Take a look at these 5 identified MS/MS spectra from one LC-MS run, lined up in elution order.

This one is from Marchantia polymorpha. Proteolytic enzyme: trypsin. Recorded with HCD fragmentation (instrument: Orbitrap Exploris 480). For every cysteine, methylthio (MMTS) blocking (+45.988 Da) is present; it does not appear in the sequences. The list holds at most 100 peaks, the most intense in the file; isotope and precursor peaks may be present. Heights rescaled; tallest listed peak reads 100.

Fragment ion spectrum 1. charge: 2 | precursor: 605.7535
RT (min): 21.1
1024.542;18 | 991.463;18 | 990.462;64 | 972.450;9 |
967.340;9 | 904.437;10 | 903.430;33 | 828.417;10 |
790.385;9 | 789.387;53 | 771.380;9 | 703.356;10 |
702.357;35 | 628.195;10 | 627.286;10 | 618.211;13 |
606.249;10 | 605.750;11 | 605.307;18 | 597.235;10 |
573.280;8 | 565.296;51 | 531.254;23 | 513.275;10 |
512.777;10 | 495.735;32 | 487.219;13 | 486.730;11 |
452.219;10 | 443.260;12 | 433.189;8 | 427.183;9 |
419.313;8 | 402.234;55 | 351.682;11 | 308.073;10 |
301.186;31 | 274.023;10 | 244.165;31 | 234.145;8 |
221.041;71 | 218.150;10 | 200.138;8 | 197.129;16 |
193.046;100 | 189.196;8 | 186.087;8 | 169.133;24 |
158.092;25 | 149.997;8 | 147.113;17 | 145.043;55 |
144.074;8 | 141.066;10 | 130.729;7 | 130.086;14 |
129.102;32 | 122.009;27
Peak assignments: y1 = 147.11, y2 = 244.17, y3 = 301.19, y4 = 402.23, y5 = 565.30, y6 = 702.36, y6 2+ = 351.68, y7 = 789.39, y8 = 903.43, y8 2+ = 452.22, y9 = 990.46, y9 2+ = 495.74, y10 2+ = 531.25, b2 = 221.04, b3 = 308.07, b9 = 967.34, y1-H2O = 129.10, y1-NH3 = 130.09, y7-H2O = 771.38, y9-H2O = 972.45, y9-H2O 2+ = 486.73, y9-NH3 2+ = 487.22, b6-H2O = 628.20, a1 = 122.01, a2 = 193.05, precursor-NH3 2+ = 597.24, precursor 2+ = 605.75, precursor 2+ M+1 = 606.25, y6 M+1 = 703.36, y7 M+1 = 790.39, y8 M+1 = 904.44, y9 M+1 = 991.46
First choice: CASNSHYTGPK
Conf.: 0.99
Not ruled out: none close
Molecular formula: C49H75N15O17S2 | Calculated monoisotopic mass: 1209.4907 Da | Share of listed intensity explained: 71%

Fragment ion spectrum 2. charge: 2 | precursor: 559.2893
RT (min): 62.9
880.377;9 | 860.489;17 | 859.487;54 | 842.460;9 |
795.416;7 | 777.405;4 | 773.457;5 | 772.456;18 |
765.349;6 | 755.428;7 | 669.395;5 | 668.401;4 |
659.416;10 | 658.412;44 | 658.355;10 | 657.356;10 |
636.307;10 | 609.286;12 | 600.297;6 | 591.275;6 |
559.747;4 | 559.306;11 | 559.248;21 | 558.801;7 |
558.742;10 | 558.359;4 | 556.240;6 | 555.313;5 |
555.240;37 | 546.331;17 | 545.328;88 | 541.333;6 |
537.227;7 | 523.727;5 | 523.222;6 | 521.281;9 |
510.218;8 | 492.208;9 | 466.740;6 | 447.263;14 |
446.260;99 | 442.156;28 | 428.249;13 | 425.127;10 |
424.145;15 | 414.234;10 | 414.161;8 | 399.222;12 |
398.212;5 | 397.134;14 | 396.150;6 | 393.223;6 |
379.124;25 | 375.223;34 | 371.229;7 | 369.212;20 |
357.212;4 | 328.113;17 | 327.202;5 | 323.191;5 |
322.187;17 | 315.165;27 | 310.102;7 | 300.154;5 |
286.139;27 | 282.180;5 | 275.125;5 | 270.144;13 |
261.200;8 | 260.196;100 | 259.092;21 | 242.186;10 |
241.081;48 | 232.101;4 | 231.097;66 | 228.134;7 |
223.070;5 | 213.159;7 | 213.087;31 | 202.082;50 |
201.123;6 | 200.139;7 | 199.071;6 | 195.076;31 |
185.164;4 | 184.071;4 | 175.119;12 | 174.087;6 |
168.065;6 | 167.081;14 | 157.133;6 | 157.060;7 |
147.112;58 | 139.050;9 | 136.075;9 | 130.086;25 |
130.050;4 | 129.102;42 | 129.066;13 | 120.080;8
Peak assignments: y1 = 147.11, y2 = 260.20, y3 = 375.22, y4 = 446.26, y5 = 545.33, y6 = 658.41, y7 = 772.46, y8 = 859.49, b2 = 259.09, y1-H2O = 129.10, y1-NH3 = 130.09, y2-H2O = 242.19, y3-H2O = 357.21, y4-H2O = 428.25, y7-NH3 = 755.43, y8-NH3 = 842.46, b2-H2O = 241.08, b3-H2O = 328.11, b4-H2O = 442.16, b5-H2O = 555.24, a2 = 231.10, SN-CO internal = 174.09, SN-H2O internal = 184.07, LV-CO internal = 185.16, NL-CO internal = 200.14, SN internal = 202.08, LV internal = 213.16, NL internal = 228.13, VAD internal = 286.14, ADL internal = 300.15, SNL internal = 315.17, NLV internal = 327.20, LVAD internal = 399.22, SNLV internal = 414.23, a2 M+1 = 232.10, y2 M+1 = 261.20, y4 M+1 = 447.26, y5 M+1 = 546.33, b5-H2O M+1 = 556.24, y6 M+1 = 659.42, y7 M+1 = 773.46, y8 M+1 = 860.49
First choice: EESNLVADLK
Conf.: 0.99
Not ruled out: none close
Molecular formula: C47H80N12O19 | Calculated monoisotopic mass: 1116.5663 Da | Share of listed intensity explained: 66%

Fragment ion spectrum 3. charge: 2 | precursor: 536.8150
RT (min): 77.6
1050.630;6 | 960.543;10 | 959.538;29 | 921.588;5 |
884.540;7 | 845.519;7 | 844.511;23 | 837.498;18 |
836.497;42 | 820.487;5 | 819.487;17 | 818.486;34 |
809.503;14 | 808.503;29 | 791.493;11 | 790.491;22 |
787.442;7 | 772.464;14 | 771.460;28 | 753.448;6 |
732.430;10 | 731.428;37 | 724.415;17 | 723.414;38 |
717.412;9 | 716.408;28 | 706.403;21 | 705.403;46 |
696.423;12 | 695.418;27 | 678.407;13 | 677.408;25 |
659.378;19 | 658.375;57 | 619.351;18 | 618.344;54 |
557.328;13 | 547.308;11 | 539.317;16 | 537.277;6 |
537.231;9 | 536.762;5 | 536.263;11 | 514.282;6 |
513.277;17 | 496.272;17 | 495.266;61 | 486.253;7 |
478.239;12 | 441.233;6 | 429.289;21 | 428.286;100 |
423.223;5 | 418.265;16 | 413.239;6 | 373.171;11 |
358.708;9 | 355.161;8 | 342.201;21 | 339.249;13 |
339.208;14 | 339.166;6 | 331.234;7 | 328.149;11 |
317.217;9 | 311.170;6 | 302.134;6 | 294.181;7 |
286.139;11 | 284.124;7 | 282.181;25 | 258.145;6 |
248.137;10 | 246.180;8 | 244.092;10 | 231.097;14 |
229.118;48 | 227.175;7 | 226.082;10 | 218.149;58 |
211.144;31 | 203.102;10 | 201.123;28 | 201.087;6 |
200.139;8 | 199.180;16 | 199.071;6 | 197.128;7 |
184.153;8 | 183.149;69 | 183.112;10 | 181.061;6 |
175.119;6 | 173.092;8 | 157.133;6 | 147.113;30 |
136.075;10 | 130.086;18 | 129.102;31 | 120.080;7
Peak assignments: y1 = 147.11, y2 = 246.18, y3 = 317.22, y4 = 418.27, y5 = 547.31, y6 = 618.34, y7 = 731.43, y8 = 844.51, y9 = 959.54, b2 = 229.12, b3 = 342.20, y1-H2O = 129.10, y1-NH3 = 130.09, a2 = 201.12, AET-H2O internal = 284.12, AET internal = 302.13, AETA internal = 373.17, DLLA internal = 413.24, y6 M+1 = 619.35, y7 M+1 = 732.43, y8 M+1 = 845.52, y9 M+1 = 960.54
First choice: IDLLAETAVK
Conf.: 0.99
Not ruled out: none close
Molecular formula: C48H85N11O16 | Calculated monoisotopic mass: 1071.6176 Da | Share of listed intensity explained: 25%
Another precursor seems to contribute: ENLRPILLTEPIAK (3+, m/z 536.32): y2 = 218.15, b2 = 244.09, y3 = 331.23, y4 = 428.29, b4 = 513.28, y5 = 557.33, y6 = 658.38, b6 = 723.41, y7 = 771.46, b7 = 836.50, y8 = 884.54, b9 = 1050.63

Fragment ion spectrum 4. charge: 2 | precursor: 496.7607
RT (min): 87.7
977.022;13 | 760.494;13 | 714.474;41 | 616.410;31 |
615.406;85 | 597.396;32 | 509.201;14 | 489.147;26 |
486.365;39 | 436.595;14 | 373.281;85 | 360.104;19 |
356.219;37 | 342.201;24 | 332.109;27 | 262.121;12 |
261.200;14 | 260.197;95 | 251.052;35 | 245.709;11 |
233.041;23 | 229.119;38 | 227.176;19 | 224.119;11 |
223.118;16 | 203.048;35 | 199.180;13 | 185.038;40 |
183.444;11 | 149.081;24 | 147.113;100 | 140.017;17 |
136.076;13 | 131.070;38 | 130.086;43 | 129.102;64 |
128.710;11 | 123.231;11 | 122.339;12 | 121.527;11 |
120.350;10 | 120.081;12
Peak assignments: y1 = 147.11, y2 = 260.20, y3 = 373.28, y4 = 486.37, y5 = 615.41, y6 = 714.47, y1-H2O = 129.10, y1-NH3 = 130.09, y5-H2O = 597.40, b3-H2O = 360.10, b4-H2O = 489.15, a2 = 251.05, IL-CO internal = 199.18, IL internal = 227.18, VE internal = 229.12, VEI internal = 342.20, EIL internal = 356.22, y2 M+1 = 261.20, y5 M+1 = 616.41
First choice: ECVEILLK
Conf.: 0.99
Not ruled out: none close
Molecular formula: C43H77N9O13S2 | Calculated monoisotopic mass: 991.5082 Da | Share of listed intensity explained: 68%

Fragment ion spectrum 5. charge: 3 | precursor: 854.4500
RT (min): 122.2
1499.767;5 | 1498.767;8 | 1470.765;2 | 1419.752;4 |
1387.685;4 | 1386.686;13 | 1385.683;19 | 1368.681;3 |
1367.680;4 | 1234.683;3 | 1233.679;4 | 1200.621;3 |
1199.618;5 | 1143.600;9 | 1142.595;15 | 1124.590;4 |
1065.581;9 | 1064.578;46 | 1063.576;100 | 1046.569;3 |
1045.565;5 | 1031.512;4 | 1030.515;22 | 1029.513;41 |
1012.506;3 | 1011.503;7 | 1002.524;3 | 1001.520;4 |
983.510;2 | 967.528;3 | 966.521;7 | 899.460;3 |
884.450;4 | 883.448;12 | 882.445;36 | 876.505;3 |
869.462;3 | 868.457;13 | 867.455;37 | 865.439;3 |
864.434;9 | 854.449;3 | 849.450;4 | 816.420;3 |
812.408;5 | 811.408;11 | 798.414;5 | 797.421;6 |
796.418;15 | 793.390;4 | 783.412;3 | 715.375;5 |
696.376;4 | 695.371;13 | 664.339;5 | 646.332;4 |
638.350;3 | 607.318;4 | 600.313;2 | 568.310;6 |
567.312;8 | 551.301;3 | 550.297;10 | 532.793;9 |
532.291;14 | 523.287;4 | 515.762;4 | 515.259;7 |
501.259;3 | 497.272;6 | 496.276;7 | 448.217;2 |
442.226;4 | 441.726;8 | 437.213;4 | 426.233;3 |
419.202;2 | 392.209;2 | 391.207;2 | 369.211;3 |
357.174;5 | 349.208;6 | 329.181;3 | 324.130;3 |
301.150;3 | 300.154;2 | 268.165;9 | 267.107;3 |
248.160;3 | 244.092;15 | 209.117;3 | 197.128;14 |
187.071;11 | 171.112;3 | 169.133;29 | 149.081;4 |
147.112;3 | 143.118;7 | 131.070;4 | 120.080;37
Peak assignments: y1 = 147.11, y2 = 248.16, y3 = 349.21, y4 = 496.28, y5 = 567.31, y6 = 638.35, y7 = 695.37, y8 = 796.42, y9 = 867.46, y10 = 966.52, y11 = 1063.58, y11 2+ = 532.29, y13 = 1233.68, y15 = 1419.75, b2 = 267.11, b3 = 324.13, b4 = 437.21, b5 = 550.30, b6 = 607.32, b7 = 664.34, b8 = 811.41, b9 = 882.45, b9 2+ = 441.73, b10 = 1029.51, b10 2+ = 515.26, b11 = 1142.60, b12 = 1199.62, b12 2+ = 600.31, b14 = 1385.68, b15 = 1498.77, b16 2+ = 798.41, y9-H2O = 849.45, y11-H2O = 1045.57, y11-H2O 2+ = 523.29, b4-H2O = 419.20, b7-H2O = 646.33, b8-H2O = 793.39, b9-H2O = 864.43, b10-H2O = 1011.50, b11-H2O = 1124.59, b14-H2O = 1367.68, a8 = 783.41, a10 = 1001.52, a15 = 1470.77, precursor 3+ = 854.45, GL-CO internal = 143.12, PV-CO internal = 169.13, GL internal = 171.11, GE internal = 187.07, PV internal = 197.13, GEG internal = 244.09, GIP internal = 268.17, IGE internal = 300.15, ATGA internal = 301.15, VATG internal = 329.18, IGEG internal = 357.17, PVAT internal = 369.21, PVATG internal = 426.23, PVATGA internal = 497.27, imm F = 120.08, b9 2+ M+1 = 442.23, b10 2+ M+1 = 515.76, y11 2+ M+1 = 532.79, b5 M+1 = 551.30, y5 M+1 = 568.31, y7 M+1 = 696.38, y8 M+1 = 797.42, b8 M+1 = 812.41, b9-H2O M+1 = 865.44, y9 M+1 = 868.46, y9 M+2 = 869.46, b9 M+1 = 883.45, b9 M+2 = 884.45, y10 M+1 = 967.53, a10 M+1 = 1002.52, b10-H2O M+1 = 1012.51, b10 M+1 = 1030.52, b10 M+2 = 1031.51, y11-H2O M+1 = 1046.57, y11 M+1 = 1064.58, y11 M+2 = 1065.58, b11 M+1 = 1143.60, b12 M+1 = 1200.62, y13 M+1 = 1234.68, b14-H2O M+1 = 1368.68, b14 M+1 = 1386.69, b14 M+2 = 1387.69, b15 M+1 = 1499.77
First choice: EHGLLGGFAFIGEGIPVATGAAFTTK
Conf.: 0.99
Not ruled out: none close
Molecular formula: C119H181N29O34 | Calculated monoisotopic mass: 2560.3326 Da | Share of listed intensity explained: 96%